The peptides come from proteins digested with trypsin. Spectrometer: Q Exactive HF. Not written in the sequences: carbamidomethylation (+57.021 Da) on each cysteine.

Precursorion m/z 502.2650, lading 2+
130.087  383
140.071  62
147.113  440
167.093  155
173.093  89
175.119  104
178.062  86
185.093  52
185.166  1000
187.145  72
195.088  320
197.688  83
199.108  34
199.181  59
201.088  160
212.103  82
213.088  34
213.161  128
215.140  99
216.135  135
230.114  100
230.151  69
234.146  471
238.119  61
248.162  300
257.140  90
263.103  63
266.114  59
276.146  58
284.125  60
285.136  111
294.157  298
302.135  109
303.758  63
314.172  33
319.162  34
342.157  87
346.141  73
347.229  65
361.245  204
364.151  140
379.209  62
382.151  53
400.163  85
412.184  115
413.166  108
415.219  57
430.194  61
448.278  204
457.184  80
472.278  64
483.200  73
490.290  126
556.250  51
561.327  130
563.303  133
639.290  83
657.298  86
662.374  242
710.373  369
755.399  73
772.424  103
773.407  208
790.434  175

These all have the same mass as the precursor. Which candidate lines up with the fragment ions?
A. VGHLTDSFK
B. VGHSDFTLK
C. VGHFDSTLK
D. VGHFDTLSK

VGHFDTLSK, option D. Matching b and y ions: 3 for A, 4 for B, 7 for C and 9 for D.

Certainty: near certain, 99%
Assigned peaks: 130.087: y1-NH3; 147.113: y1; 216.135: y2-H2O; 234.146: y2; 276.146: b3-H2O; 294.157: b3; 342.157: internal-GHF; 346.141: internal-FDT-H2O; 347.229: y3; 364.151: internal-FDT; 400.163: internal-HFD; 415.219: y7-H2O^2+; 448.278: y4; 457.184: internal-GHFD; 556.250: b5; 563.303: y5; 639.290: b6-H2O; 657.298: b6; 710.373: y6